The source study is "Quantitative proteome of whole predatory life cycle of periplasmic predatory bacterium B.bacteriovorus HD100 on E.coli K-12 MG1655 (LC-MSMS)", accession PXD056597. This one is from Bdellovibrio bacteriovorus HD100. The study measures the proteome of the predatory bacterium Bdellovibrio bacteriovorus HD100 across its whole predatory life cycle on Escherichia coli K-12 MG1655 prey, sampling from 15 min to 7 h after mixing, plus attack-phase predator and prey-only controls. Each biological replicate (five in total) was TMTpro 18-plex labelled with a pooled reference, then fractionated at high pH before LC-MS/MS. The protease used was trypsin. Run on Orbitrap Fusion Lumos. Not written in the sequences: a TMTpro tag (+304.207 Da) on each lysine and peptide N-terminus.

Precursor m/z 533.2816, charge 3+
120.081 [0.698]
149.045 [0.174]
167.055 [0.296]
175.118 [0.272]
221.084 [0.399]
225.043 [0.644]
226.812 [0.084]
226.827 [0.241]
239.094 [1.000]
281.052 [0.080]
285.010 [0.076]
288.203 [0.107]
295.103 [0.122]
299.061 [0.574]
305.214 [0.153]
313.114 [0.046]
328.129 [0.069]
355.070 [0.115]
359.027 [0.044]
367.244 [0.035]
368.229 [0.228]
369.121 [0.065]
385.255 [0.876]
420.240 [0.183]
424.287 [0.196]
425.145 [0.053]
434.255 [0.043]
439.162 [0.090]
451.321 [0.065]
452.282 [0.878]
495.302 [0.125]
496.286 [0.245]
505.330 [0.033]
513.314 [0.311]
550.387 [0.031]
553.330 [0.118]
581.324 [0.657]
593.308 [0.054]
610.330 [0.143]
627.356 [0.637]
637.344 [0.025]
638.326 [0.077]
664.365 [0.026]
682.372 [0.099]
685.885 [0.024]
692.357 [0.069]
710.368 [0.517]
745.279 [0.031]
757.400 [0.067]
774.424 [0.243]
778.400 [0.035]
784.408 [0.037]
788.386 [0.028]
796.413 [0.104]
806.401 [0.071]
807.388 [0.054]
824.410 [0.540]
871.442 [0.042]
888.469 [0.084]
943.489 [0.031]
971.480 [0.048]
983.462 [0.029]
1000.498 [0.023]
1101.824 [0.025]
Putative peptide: FEENFNQPIR 0.99
Mass error: +0.5 ppm | Explained intensity: 61% | Cleavages seen: 9 of 9 | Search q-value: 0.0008 | Organism: Bdellovibrio bacteriovorus | Neutral mass: 1596.823 Da | Order taken from the database: none
Peak labels: {"imm(F)": 120.081, "y1": 175.118, "y2": 288.203, "cleaved tag": 305.214, "y3-18": 367.244, "y3-17": 368.229, "y3": 385.255, "a1": 424.287, "b1": 452.282, "y4-18": 495.302, "y4-17": 496.286, "y4": 513.314, "a2": 553.330, "b2": 581.324, "y5-17": 610.330, "y5": 627.356, "a3": 682.372, "b3-18": 692.357, "b3": 710.368, "y6-17": 757.400, "y6": 774.424, "a4": 796.413, "b4-18": 806.401, "b4-17": 807.388, "b4": 824.410, "y7-17": 871.442, "y7": 888.469, "a5": 943.489, "b5": 971.480}